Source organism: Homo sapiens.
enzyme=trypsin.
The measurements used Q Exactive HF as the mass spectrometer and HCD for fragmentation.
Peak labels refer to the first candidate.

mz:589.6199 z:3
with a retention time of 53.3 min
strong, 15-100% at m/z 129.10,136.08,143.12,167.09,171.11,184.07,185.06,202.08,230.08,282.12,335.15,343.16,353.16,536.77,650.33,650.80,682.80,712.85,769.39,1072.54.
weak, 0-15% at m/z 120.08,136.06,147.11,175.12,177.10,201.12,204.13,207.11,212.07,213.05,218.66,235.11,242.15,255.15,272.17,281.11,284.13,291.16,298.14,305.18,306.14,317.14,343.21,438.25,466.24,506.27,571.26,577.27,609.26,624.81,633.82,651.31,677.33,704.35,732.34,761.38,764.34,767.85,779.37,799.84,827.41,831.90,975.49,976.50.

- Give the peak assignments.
  136.08 Y immonium; 175.12 y1+; 202.08 a2+; 207.11 internal-YA-CO; 212.07 b2-H2O+; 213.05 b2-NH3+; 230.08 b2+; 235.11 internal-YA; 255.15 y2-NH3+; 272.17 y2+; 282.12 internal-SH[Carbamidomethyl]; 335.15 internal-ASH[Carbamidomethyl]-H2O; 343.16 b3+; 343.21 y3+; 353.16 internal-ASH[Carbamidomethyl]; 466.24 internal-IASH[Carbamidomethyl]; 506.27 y4+; 536.77 y10++; 624.81 y11-H2O++; 633.82 y11++; 650.33 y6+; 677.33 y12++; 712.85 y13++; 769.39 y14++; 779.37 y7+; 975.49 y9+; 1072.54 y10+

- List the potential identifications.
  NDIASH[Carbamidomethyl]PPVEGSYAPR
Reliability: 90%
Other candidates: n/a

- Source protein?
  Staphylococcal nuclease domain-containing protein 1 (SND1, Q7KZF4), residues 716 to 731.